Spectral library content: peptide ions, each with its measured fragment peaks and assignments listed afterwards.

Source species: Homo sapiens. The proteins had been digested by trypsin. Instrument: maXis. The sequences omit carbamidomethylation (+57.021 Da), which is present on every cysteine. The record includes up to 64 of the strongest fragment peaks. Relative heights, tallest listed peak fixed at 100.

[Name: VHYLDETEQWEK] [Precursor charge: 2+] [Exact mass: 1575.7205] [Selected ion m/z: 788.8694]
ProductMz,Abundance %,Annotation
203.0960,2,
320.1890,2,
354.1720,3,
375.2270,3,
400.1980,10,b3
462.2340,2,y3
514.2860,3,
530.2890,2,
555.1830,2,
566.2770,2,
588.3330,3,
590.2910,5,y4
613.2890,3,
615.3050,2,
617.3030,3,
628.2900,2,
641.3120,2,
674.2670,2,
677.2880,2,
683.0950,2,
689.3060,4,
702.8690,11,
716.3230,3,
725.3860,2,
739.3440,14,y11^2+
739.6720,2,
740.8260,2,
741.4370,2,
758.0800,2,
766.3960,2,
768.3700,2,
771.8570,4,
781.2700,2,
781.3610,2,
820.3850,2,y6
840.0870,3,
865.4100,3,
904.4190,2,
915.3790,2,
949.4440,5,y7
968.0880,2,
969.4180,2,b8-H2O
977.6240,2,
987.4260,2,b8
1064.4550,2,y8
1065.4510,5,
1073.5551,2,
1100.5740,2,
1115.4790,2,b9
1116.4821,2,b9 isotope
1161.6130,2,
1166.3490,2,
1173.6150,2,
1177.5450,17,y9
1302.6040,2,
1323.5990,4,y10-NH3
1332.5510,2,
1340.6000,32,y10
1344.6100,2,
1363.6121,10,
1556.7760,9,
1576.7330,100,precursor
1581.6580,5,
2086.0811,3,
//
Chance of being right: 99%